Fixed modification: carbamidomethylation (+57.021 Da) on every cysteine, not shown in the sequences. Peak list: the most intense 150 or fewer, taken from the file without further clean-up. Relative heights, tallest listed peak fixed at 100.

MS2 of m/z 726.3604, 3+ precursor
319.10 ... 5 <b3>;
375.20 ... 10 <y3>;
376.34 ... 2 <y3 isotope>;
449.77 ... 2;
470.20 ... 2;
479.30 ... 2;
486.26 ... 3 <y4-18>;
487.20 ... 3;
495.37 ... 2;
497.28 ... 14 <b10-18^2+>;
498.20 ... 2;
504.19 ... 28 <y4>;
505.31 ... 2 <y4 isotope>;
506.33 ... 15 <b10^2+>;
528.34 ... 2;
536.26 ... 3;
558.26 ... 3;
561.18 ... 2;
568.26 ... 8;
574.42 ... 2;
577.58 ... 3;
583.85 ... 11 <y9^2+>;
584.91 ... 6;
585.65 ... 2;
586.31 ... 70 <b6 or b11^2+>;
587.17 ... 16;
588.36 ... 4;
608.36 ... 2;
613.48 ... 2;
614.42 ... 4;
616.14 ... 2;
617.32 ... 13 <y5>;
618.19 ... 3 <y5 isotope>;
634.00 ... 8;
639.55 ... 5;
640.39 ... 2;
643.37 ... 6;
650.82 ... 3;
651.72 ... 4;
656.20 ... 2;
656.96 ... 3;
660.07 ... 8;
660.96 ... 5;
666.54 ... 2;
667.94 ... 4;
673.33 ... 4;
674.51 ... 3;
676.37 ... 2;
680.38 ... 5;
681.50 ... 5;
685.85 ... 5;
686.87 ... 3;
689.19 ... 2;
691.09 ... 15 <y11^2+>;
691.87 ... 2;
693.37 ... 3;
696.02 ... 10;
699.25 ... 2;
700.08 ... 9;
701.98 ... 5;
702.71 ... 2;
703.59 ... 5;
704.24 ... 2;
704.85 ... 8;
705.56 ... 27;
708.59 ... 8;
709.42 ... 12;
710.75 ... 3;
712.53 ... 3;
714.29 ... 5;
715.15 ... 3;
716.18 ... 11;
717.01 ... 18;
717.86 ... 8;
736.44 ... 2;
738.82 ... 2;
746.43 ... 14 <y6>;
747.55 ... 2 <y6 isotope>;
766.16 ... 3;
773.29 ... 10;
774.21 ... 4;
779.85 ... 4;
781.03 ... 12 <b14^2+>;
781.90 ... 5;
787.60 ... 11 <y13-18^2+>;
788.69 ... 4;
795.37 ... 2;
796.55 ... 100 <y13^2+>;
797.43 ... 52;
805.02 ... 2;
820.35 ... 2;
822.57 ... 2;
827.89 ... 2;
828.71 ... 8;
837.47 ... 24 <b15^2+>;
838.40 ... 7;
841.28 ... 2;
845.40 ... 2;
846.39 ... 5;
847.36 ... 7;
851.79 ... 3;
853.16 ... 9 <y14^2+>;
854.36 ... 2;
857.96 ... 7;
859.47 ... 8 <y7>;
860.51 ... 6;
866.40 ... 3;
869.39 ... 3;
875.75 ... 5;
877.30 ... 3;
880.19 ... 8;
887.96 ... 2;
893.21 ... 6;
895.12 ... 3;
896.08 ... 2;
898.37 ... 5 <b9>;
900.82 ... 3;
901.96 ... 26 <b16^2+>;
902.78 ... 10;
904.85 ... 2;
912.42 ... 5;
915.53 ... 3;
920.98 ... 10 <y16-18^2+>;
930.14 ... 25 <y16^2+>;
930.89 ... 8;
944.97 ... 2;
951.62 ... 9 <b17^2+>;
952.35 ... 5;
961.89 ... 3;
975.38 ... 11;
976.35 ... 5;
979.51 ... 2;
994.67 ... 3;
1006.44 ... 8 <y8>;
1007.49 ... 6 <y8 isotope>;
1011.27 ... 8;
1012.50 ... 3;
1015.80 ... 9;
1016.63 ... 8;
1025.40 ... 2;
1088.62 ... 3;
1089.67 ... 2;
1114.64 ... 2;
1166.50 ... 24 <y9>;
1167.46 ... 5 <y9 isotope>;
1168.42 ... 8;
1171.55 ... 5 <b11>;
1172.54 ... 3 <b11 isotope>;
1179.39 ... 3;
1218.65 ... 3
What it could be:
#1 TGCPGLPNTLCFIELEVEK (prob. 99%)
Molecular formula: C95H153N23O31S2
Calculated mass: 2176.0544 Da
Matched intensity: 46%
Bonds covered: 13 of 18
Neutral mass: 2176.059 Da
Order taken from the database: T1-C3, P4-G5, P7-N8, E18-K19

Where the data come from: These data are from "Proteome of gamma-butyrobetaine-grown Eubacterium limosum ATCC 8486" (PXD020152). Sample organism: Eubacterium limosum. Peptides were generated by digestion with trypsin. Instrument = Orbitrap Fusion. MS2 resolution: low (0.5 m/z tolerance).